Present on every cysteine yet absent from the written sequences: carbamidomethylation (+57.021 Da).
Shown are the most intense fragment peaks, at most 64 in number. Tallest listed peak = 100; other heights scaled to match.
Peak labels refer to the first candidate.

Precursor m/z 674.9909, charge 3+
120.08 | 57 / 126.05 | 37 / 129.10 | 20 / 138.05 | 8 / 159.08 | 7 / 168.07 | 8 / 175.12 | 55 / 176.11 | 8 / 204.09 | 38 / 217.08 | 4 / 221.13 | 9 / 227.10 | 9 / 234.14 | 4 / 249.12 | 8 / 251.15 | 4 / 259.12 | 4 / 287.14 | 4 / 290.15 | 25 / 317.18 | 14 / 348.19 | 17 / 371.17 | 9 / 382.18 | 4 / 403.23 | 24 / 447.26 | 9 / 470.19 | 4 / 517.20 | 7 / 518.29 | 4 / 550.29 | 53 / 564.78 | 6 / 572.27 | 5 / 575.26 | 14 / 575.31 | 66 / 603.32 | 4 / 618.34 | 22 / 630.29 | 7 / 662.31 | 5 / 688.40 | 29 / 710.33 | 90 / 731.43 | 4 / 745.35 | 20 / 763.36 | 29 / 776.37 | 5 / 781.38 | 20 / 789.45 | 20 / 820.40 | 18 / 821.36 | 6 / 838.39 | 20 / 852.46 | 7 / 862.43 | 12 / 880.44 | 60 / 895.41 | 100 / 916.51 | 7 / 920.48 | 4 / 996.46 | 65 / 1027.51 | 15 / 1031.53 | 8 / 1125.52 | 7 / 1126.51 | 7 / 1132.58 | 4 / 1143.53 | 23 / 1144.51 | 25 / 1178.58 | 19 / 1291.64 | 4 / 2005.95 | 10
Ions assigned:
895.41,y_7
710.33,y_5
996.46,y_8
880.44,b_8
175.12,y_1
550.29,y_4
763.36,b_7-H2O
290.15,y_2
403.23,y_3
1143.53,y_9
838.39,y_6
781.38,b_7
1027.51,b_9
862.43,b_8-H2O
221.13,internal FT-CO
249.12,internal FT
1126.51,y_9-NH3
159.08,internal TG
1125.52,y_9-H2O
564.78,b_10++
821.36,y_6-NH3
662.31,b_6-H2O
572.27,y_9++
382.18,b_7-H2O++
217.08,internal SE
287.14,internal TGQ
Sequence: KFSESTTVFTGQCFIDR
Assignment confidence: confident
PTMs: only the fixed ones
Molecular formula: C89H135N23O29S
Calculated mass: 2021.9517 Da
Precursor mass error: -0.4 ppm
Bonds covered: 10 of 16
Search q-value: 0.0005
Protein match: Avidin (AVD, P02701)
Organism: Gallus gallus
Specificity: one end was not made by the enzyme
Residues the ladder does not order: K1-T7

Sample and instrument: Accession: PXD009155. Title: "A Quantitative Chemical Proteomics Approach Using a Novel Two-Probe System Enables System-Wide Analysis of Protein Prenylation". Organisms in this study: Homo sapiens and Mus musculus. Enzyme used for proteolysis: trypsin. The mass spectrometer used for acquisition was Q Exactive.